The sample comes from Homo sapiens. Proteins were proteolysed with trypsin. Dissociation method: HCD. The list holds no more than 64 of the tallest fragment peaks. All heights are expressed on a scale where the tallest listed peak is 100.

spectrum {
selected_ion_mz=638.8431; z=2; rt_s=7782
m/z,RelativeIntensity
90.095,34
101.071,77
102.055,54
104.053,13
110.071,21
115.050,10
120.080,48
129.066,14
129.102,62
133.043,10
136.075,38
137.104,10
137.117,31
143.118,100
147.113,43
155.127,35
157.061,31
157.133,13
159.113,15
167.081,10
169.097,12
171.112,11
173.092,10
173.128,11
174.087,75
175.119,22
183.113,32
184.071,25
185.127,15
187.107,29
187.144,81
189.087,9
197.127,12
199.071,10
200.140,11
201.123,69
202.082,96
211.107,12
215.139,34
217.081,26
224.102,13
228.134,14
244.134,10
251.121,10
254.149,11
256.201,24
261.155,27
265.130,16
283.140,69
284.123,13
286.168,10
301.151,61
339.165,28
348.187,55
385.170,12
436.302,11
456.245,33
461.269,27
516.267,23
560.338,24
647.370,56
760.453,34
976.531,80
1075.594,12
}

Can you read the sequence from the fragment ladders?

Converting the precursor at m/z 638.8431 (2+) to neutral mass gives 1275.672 Da.

y series, C-terminal residue first, counted from water plus a proton (19.018):
y1 147.113: +128.095 = K
y(n) 261.155: +114.042 = perhaps N, or G + G
y(n) 348.187: +87.032 = S
y(n) 461.269: +113.082 = L/I
y(n) 560.338: +99.069 = V
y(n) 647.370: +87.032 = S
y(n) 760.453: +113.083 = L/I
y(n) 976.531: +216.078 = possibly D + T, or E + S
y(n) 1075.594: +99.063 = V
Gap from the last y ion to MH+: 201.08 = possibly N + S

b ions read from the N-terminal end; the starting point is a proton (1.007):
b2 202.082: +201.075 = possibly N + S
b3 301.151: +99.069 = V

What the steps support is <201.075>V<216.078>LSVLS<114.042>K; they leave the rest open. I and L are not distinguished.

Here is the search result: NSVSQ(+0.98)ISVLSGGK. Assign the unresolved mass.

201.075 Da is NS, whose residues add up to 201.075.
216.078 Da is SQ(+0.98), whose residues add up to 216.075.
114.042 Da is GG, whose residues add up to 114.043.
The whole peptide comes to 1275.667 Da, against 1275.672 measured.

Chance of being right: 99%
Explained peaks:
129.102: y1-18
147.113: y1
174.087: a2
184.071: b2-18
187.107: y2-17
202.082: b2
261.155: y3
283.140: b3-18
284.123: b3-17
301.151: b3
348.187: y4
461.269: y5
560.338: y6
647.370: y7
760.453: y8
976.531: y10
1075.594: y11